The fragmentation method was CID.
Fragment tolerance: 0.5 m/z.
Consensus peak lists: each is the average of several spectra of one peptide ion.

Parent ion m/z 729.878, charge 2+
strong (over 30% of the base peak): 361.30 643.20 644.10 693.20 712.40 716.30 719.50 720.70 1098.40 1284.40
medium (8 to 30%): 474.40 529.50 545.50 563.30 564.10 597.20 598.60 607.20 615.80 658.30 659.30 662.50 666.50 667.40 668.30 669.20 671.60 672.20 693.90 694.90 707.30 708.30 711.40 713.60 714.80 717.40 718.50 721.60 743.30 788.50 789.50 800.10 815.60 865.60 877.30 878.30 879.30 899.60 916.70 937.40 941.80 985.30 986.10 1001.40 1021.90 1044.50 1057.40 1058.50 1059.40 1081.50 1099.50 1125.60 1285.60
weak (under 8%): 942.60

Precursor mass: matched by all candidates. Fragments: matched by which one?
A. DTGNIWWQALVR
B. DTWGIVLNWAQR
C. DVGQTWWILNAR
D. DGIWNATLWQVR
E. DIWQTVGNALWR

Candidate E. Series b and y, matched ions: 3 for A, 3 for B, 5 for C, 4 for D and 16 for E.

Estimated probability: 99%
Peak annotations:
m/z 361.30: y2
m/z 474.40: y3
m/z 615.80: y10^2
m/z 659.30: y5
m/z 716.30: y6
m/z 717.40: y6+i
m/z 720.70: prec-H2O^2
m/z 743.30: b6
m/z 985.30: b9
m/z 1044.50: y9
m/z 1081.50: b10-NH3
m/z 1098.40: b10
m/z 1099.50: b10+i
m/z 1284.40: b11
m/z 1285.60: b11+i